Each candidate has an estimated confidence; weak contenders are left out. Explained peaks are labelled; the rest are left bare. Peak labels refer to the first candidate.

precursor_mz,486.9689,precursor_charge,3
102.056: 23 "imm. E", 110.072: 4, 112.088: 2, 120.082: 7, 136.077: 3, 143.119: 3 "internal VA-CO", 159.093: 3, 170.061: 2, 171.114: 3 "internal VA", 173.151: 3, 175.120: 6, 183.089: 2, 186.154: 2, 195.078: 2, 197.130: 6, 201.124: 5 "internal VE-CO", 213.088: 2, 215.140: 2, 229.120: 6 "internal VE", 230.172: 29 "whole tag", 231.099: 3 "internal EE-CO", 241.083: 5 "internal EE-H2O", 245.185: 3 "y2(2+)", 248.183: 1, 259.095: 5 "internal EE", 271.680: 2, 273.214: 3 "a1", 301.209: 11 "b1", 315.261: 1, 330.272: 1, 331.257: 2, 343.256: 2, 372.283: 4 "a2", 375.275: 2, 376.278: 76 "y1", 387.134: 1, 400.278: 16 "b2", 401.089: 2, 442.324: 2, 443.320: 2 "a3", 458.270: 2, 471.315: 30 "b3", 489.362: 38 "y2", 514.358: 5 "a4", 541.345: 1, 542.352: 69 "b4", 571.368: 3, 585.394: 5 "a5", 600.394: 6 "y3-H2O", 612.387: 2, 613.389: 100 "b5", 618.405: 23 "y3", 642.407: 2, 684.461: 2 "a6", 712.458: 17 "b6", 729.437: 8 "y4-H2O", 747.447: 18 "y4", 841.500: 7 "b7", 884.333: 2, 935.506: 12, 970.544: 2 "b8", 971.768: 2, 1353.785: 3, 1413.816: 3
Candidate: (+229.16)-AVAAAVEELK(+229.16) (almost certain, 99%)
Mods: a TMT 6/10/11-plex tag on the N-terminus and a TMT 6/10/11-plex tag on K10; Precursor error: -0.7 ppm; Explained intensity: 85%; Bonds covered: 9 of 9; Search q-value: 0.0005; Source protein: Chaperonin GroEL (groEL, Q0KDR7); Taxon: Cupriavidus necator

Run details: Origin (species): Cupriavidus necator H16. Sample details: strain: H16; material: cells. Enzyme used for proteolysis: trypsin. The measurements were made on Q Exactive. Peaks come from MaxQuant's processed lists, in which most multiply charged fragments are given as 1+.